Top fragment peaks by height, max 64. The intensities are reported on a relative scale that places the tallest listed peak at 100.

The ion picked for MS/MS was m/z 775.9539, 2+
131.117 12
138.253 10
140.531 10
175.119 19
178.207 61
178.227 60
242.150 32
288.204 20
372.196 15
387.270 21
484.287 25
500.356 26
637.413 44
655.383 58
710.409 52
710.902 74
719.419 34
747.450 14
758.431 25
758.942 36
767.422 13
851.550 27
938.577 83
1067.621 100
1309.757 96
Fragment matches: 175.119 -> y1 +R, 288.204 -> y2 +L, 387.270 -> y3 +V, 500.356 -> y4 +L, 637.413 -> y5 +H, 851.550 -> y7 +TL, 938.577 -> y8 +S, 1067.621 -> y9 +E, 1309.757 -> y10 +K[+114.0429], 655.383 -> y10(2+), 719.419 -> y11(2+) +Q, 242.150 -> b2 +IQ, 484.287 -> b3 +K[+114.0429], 710.409 -> y11-H2O(2+), 710.902 -> y11-NH3(2+)
Best match: IQK[+114.0429]ESTLHLVLR
Probability: 0.99
Monoisotopic mass: 1549.8940 Da
Precursor error: -0.5 ppm
Matched intensity: 73%
Cleavages seen: 10 of 11
Observed mass: 1549.893 Da
Peptide ends: one end was not made by the enzyme

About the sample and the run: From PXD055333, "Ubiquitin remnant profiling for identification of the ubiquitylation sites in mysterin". The sample analysed here came from Homo sapiens. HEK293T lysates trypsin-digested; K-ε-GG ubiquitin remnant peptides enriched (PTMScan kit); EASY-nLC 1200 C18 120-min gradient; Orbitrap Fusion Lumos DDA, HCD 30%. Conditions of this sample: strain: HEK293T; material: cells; genotype: mysterin wild type overexpression; extract: K-ε-GG ubiquitin remnant peptide enrichment. Protein cleavage by trypsin. Spectra from Orbitrap Fusion Lumos, fragmentation method HCD.